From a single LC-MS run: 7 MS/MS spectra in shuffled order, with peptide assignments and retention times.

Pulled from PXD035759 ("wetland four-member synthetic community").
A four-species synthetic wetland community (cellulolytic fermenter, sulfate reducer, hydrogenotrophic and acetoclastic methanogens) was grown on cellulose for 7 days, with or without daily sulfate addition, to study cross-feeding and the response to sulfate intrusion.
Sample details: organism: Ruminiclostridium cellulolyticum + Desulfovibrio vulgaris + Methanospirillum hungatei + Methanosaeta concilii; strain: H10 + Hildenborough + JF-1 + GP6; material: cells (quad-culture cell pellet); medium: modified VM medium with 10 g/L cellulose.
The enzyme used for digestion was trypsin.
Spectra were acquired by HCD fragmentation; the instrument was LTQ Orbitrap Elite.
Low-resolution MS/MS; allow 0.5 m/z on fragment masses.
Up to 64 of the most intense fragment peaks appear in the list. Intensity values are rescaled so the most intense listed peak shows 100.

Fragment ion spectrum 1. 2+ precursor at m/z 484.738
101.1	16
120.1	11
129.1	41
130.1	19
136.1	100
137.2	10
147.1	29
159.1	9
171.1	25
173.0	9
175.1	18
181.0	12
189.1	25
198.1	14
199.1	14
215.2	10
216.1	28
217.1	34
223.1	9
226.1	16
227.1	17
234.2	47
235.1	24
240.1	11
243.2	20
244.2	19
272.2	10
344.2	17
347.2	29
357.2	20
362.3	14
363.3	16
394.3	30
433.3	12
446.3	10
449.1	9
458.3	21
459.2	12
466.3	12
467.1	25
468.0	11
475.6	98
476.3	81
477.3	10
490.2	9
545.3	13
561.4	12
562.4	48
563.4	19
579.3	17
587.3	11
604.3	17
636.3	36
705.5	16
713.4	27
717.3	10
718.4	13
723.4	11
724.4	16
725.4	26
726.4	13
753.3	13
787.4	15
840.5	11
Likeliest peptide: QDYSQLSK (0.99)
Annotated peaks:
101.1 a1
129.1 y1-18
136.1 Imm-Y
147.1 y1
216.1 a2 or y2-18
217.1 y2-17
226.1 b2-18
227.1 b2-17
234.2 y2
244.2 b2
347.2 y3
363.3 y6^2+
458.3 y4-17
475.6 p-18^2+
545.3 y5-17
562.4 y5
563.4 y5 13C
604.3 b5-18
717.3 b6-18
718.4 b6-17
725.4 y6
726.4 y6 13C
840.5 y7
Recorded at 12.7 min

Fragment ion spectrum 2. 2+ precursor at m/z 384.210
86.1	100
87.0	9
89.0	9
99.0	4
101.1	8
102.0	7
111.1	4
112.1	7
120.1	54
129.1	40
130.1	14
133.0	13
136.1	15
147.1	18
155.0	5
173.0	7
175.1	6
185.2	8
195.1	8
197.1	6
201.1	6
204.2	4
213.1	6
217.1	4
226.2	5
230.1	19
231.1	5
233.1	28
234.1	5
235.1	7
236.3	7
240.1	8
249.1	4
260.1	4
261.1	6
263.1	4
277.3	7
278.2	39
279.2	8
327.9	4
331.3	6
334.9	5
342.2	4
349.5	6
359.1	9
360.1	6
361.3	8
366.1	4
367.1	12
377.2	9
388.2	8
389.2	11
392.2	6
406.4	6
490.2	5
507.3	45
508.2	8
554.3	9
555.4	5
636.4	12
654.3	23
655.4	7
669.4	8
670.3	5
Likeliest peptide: GGYIVMK (0.95)
Annotated peaks:
86.1 Imm-L/I
129.1 y1-18
136.1 Imm-Y
147.1 y1
278.2 y2 or b3
377.2 y3
636.4 y5-17
Recorded at 17.0 min

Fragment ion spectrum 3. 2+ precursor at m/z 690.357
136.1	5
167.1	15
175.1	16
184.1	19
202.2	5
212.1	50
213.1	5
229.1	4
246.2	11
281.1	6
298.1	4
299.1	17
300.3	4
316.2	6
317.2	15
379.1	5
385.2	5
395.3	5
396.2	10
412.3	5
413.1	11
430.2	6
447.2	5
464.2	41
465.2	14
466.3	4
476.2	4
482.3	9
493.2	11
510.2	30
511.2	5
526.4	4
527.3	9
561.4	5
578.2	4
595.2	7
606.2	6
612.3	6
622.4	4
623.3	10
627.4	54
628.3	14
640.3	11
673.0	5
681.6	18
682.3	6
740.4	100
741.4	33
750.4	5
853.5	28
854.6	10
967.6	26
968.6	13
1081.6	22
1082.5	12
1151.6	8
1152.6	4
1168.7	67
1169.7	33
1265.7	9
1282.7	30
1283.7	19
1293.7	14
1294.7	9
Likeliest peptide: PNSNNILYFAAR (0.99)
Annotated peaks:
136.1 Imm-Y
175.1 y1
184.1 a2
212.1 b2
229.1 y2-17
246.2 y2
281.1 b3-18
299.1 b3
317.2 y3
385.2 a4
395.3 b4-18
396.2 b4-17
413.1 b4
447.2 y4-17
464.2 y4
465.2 y4 13C
510.2 b5-17
511.2 b5-17 13C
527.3 b5
612.3 a6
622.4 b6-18
623.3 b6-17
627.4 y5
628.3 y5 13C
640.3 b6
681.6 p-18^2+
740.4 y6
741.4 y6 13C
853.5 y7
854.6 y7 13C
967.6 y8
968.6 y8 13C
1081.6 y9
1082.5 y9 13C
1151.6 y10-17
1152.6 y10-17 13C
1168.7 y10
1169.7 y10 13C
1265.7 y11-17
1282.7 y11
1283.7 y11 13C
Recorded at 37.7 min

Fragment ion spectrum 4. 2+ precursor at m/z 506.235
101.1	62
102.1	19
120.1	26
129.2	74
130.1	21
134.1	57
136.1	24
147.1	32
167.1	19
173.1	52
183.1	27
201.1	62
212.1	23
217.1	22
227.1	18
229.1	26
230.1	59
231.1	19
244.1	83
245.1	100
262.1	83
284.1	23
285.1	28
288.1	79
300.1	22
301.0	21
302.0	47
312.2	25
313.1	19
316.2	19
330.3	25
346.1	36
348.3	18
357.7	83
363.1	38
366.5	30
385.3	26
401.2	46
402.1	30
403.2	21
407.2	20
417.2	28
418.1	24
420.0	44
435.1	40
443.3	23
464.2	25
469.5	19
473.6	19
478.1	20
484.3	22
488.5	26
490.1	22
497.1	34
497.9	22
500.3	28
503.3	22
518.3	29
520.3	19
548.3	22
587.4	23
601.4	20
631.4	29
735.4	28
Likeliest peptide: ISEAFTTQD (0.99)
Annotated peaks:
120.1 Imm-F
134.1 y1
173.1 a2
183.1 b2-18
201.1 b2
262.1 y2
302.0 a3
312.2 b3-18
330.3 b3
363.1 y3
401.2 b4
464.2 y4
497.1 p-18^2+
548.3 b5
Recorded at 23.8 min

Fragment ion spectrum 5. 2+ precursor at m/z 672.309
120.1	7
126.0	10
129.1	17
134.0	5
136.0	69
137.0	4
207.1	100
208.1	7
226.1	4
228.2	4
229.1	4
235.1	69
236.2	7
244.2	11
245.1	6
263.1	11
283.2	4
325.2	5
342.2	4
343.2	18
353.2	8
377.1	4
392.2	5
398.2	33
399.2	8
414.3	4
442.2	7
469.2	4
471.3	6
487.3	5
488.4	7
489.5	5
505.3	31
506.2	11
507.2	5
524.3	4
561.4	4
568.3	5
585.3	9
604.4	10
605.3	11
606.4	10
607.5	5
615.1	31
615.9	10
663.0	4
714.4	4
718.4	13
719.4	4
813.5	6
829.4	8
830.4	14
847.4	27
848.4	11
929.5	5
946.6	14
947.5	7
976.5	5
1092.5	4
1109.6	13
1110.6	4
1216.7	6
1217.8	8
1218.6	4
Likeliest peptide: SFYVENVKNED (0.99)
Annotated peaks:
120.1 Imm-F
134.0 y1
136.0 Imm-Y
207.1 a2
235.1 b2
263.1 y2
377.1 y3
398.2 b3
399.2 b3 13C
469.2 a4
487.3 y4-18
505.3 y4
506.2 y4 13C
604.4 y5
718.4 y6
719.4 y6 13C
829.4 y7-18
830.4 y7-17
847.4 y7
848.4 y7 13C
929.5 y8-17
946.6 y8
947.5 y8 13C
1092.5 y9-17
1109.6 y9
1110.6 y9 13C
Recorded at 23.5 min

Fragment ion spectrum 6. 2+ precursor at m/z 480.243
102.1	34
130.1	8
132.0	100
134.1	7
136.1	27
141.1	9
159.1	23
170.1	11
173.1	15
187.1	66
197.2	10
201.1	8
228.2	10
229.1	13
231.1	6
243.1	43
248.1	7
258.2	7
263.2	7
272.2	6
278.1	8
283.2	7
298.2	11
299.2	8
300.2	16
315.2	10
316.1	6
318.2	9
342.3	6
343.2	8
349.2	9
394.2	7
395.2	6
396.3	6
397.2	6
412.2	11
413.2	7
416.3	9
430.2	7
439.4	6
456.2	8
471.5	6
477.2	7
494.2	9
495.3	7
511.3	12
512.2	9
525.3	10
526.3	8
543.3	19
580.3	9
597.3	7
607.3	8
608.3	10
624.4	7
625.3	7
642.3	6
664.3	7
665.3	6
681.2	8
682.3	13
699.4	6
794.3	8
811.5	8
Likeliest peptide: INNNSVGEL (0.99)
Annotated peaks:
132.0 y1
228.2 b2
243.1 y2-18
300.2 y3-18
318.2 y3
342.3 b3
456.2 b4
525.3 b5-18
543.3 b5
624.4 b6-18
625.3 b6-17
642.3 b6
681.2 b7-18
682.3 b7-17
699.4 b7
811.5 b8-17
Recorded at 23.1 min

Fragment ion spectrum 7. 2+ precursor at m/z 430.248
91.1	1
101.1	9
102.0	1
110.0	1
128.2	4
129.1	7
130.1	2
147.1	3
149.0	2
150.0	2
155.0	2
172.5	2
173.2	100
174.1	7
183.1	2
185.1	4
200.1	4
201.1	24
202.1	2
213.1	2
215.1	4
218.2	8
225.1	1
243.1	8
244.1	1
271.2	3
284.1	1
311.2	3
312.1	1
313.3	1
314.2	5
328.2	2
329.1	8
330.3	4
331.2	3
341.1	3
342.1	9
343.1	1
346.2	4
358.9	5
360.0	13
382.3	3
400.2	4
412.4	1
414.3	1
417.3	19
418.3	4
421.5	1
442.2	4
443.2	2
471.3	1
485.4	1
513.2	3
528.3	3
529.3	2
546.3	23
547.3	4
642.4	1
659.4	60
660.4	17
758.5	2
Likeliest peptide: TVIEAQAK (0.99)
Annotated peaks:
129.1 y1-18
147.1 y1
173.2 a2
200.1 y2-18
201.1 b2
218.2 y2
314.2 b3
328.2 y3-18
329.1 y3-17
346.2 y3
400.2 y4-17
417.3 y4
418.3 y4 13C
528.3 y5-18
546.3 y5
547.3 y5 13C
659.4 y6
660.4 y6 13C
Recorded at 10.6 min